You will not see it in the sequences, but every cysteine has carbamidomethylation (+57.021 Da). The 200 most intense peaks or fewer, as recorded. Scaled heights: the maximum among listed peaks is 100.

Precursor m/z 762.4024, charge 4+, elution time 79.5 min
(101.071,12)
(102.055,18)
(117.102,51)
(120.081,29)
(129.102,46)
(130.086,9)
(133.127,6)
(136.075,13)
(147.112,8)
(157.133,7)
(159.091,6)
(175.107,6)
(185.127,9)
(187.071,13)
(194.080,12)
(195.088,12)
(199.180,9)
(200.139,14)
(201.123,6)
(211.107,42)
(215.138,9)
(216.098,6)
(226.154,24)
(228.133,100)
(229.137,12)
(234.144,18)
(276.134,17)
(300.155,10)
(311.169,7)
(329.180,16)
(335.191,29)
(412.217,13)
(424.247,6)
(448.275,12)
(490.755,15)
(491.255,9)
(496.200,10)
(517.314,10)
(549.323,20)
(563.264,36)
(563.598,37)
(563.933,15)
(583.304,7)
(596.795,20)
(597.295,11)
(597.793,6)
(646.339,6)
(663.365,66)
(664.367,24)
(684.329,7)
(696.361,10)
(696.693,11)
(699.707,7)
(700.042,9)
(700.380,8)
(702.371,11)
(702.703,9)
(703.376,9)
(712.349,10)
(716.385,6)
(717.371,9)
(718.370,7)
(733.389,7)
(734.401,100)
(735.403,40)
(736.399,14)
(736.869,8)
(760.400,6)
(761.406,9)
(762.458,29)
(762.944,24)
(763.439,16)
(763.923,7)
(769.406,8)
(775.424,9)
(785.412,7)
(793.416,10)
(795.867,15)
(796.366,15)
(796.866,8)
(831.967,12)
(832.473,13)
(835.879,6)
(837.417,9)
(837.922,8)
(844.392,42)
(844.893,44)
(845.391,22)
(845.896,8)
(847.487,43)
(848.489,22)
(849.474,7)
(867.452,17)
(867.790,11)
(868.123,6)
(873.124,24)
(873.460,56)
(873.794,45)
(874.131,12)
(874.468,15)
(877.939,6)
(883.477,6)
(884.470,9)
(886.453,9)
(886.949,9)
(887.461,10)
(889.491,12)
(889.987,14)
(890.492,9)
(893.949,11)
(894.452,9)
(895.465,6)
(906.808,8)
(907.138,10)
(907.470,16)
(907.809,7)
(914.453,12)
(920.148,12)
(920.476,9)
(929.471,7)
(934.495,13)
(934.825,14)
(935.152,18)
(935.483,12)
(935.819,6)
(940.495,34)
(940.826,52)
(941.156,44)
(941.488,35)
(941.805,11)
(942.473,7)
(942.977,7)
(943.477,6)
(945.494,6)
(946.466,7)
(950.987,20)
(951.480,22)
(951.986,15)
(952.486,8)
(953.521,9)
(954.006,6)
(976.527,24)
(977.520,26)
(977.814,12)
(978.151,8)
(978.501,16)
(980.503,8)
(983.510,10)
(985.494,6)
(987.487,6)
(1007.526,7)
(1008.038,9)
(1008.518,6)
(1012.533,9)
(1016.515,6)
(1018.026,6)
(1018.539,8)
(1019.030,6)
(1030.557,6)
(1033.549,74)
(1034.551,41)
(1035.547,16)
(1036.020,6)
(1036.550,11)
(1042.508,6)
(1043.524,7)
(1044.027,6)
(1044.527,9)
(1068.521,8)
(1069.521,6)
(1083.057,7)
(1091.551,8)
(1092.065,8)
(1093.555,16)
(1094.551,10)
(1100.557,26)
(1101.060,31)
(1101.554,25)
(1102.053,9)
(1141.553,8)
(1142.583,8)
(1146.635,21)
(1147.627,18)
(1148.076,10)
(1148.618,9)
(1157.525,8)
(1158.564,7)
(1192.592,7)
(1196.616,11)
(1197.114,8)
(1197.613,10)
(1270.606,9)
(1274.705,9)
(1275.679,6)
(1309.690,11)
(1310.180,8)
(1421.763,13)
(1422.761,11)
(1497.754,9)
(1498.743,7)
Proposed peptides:
1) VQTTPKVEEEQDLKFQIGELANTLTSK	0.99
Formula: C133H220N34O47; Calculated monoisotopic mass: 3045.5870 Da; Bond coverage: 22 of 26; Protein match: Formin-binding protein 4 (FNBP4, Q8N3X1); Organism: Homo sapiens; Neutral mass: 3045.580 Da
Peak assignments:
- y7, 734.401
- b2, 228.133
- y10, 1033.549
- y6, 663.365
- y23^3 13C, 873.460
- y25^3 13C, 940.826
- y1-18, 129.102
- y23^3 13C2, 873.794
- y25^3 13C2, 941.156
- y8, 847.487
- b2-17, 211.107
- y10 13C, 1034.551
- y7 13C, 735.403
- y25^3 13C3, 941.488
- y25^3, 940.495
- b19^2 13C, 1101.060
- y3, 335.191
- immonium F, 120.081
- b19^2, 1100.557
- b19^2 13C2, 1101.554
- int(PK), 226.154
- y6 13C, 664.367
- y9, 976.527
- y23^3, 873.124
- y8 13C, 848.489
- y11, 1146.635
- b16^2, 950.987
- y5, 549.323
- immonium E, 102.055
- y2, 234.144
- int(FQ), 276.134
- y10 13C2, 1035.547
- b3, 329.180
- y24^3 13C2, 907.470
- a2, 200.139
- y16^2 13C, 889.987
- y13, 1421.763
- int(GE), 187.071
- y15^2 13C, 832.473
- b4-18, 412.217
- b2 13C, 229.137
- y23^3 13C3, 874.131
- immonium Q, 101.071
- y4, 448.275
- y15^2, 831.967
- y16^2, 889.491
- y13 13C, 1422.761
- y13-18^2, 702.371
- y21^2, 1196.616
- y10 13C3, 1036.550
- int(TTP), 300.155
- y21^2 13C2, 1197.613
- int(PKVEEE), 712.349
- int(LKFQ), 517.314
- y24^3 13C, 907.138
- y1-17, 130.086
- y14^2, 775.424
- b9, 1012.533
- y17^2, 953.521
- y16^2 13C2, 890.492
- b19^2 13C3, 1102.053
- y7-17, 717.371
- int(LA), 185.127
- int(TL), 215.138
- y21^2 13C, 1197.114
- y1, 147.112
- y24^3, 906.808
- b19-18^2, 1091.551
- b16-17^2, 942.473
- int(LA-28), 157.133
- b17^2, 1007.526
- int(PKVEE), 583.304
- y24^3 13C3, 907.809
- b3-18, 311.169
- y7-17 13C, 718.370
- b16-17^2 13C, 942.977
- b8, 883.477
- y8^2, 424.247
- int(NT), 216.098
- y7-18, 716.385
- b16-17^2 13C2, 943.477
- y6-17, 646.339
- y10-17, 1016.515
- y18^2, 1018.026

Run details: The material is from Homo sapiens. Sample details: extract: whole proteome; method: triplex SILAC (light/medium/heavy), basic reversed-phase fractionation, Q Exactive; silac mix: light lenalidomide 1 uM, medium lenalidomide 10 uM, heavy DMSO; fraction: 14. Protease for the digest: trypsin. Note that fragmentation was by HCD.